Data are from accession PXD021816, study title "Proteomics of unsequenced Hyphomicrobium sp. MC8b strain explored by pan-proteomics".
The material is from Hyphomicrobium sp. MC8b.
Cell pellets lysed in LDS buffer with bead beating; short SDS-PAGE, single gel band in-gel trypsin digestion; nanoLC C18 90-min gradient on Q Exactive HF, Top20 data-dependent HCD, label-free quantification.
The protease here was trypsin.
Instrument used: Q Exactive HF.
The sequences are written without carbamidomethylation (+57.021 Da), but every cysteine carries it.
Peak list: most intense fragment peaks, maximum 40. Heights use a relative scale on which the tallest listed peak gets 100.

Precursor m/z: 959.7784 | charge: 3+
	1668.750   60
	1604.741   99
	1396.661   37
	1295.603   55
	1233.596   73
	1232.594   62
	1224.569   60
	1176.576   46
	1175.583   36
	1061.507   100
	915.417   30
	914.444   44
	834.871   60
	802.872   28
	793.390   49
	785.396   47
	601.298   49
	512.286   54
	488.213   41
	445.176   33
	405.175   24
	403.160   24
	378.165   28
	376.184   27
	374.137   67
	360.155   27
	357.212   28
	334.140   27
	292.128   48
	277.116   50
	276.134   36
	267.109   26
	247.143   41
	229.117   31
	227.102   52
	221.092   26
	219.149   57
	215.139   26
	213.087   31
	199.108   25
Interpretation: AGFETLVEAGYAPEM(ox)AYFECLHEVK (confidence 90%)
Modified residues: oxidation on M15
Formula: C130H189N29O41S2
Calculated mass: 2876.3037 Da
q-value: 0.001
Residues whose order the peaks leave open: A1-F3, T5-A12, P13-M15, C20-L21, H22-K25
Fragment annotation: 276.134 b3; 292.128 internal AGY; 334.140 internal GFE; 357.212 y3-H2O; 360.155 internal FET-H2O; 374.137 internal PEM(ox); 378.165 internal FET; 405.175 b4; 445.176 internal APEM(ox); 488.213 b5-H2O; 512.286 y4; 601.298 b6-H2O; 785.396 y6; 802.872 y13-CH4SO²⁺; 834.871 y13²⁺; 914.444 y7; 1061.507 y8; 1224.569 y9; 1295.603 y10; 1604.741 y13-CH4SO; 1668.750 y13